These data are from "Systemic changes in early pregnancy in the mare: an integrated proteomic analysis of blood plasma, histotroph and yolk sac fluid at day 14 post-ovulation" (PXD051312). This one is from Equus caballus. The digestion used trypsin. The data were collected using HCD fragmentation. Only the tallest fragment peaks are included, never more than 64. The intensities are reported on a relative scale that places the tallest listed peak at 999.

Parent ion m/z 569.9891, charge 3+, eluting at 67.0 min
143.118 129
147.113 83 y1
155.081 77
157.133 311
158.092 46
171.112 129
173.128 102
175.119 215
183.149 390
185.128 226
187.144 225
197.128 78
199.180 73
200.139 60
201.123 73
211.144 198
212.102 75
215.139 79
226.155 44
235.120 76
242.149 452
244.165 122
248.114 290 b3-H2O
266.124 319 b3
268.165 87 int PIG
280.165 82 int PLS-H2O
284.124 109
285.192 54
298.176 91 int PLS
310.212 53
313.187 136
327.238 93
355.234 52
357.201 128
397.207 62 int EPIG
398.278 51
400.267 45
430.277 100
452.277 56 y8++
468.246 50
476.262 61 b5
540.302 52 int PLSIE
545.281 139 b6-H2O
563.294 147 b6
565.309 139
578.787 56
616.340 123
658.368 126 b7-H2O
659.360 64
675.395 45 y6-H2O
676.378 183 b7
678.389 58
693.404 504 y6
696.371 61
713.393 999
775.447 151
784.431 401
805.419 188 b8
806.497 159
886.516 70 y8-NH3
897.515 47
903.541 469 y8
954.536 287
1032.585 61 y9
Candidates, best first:
* GAHPLSIEPIGVRFSK, 99%
PTMs: none; Elemental formula: C78H126N22O21; Theoretical neutral mass: 1706.9468 Da; Precursor mass error: -0.8 ppm; Intensity explained: 32%; Backbone bonds with an ion: 7 of 15; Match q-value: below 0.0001; Taxon: Equus caballus; Order not fixed by the main ion series: G1-H3, P4-L5, P9-I10, G11-S15
Probable co-eluting peptide: ALGLAPGELAAR [z=2] - y1 at 175.119 | b2 at 185.128 | b3 at 242.149 | b4 at 355.234 | y4 at 430.277 | y6 at 616.340 | y7 at 713.393 | y8 at 784.431 | y9 at 897.515 | y10 at 954.536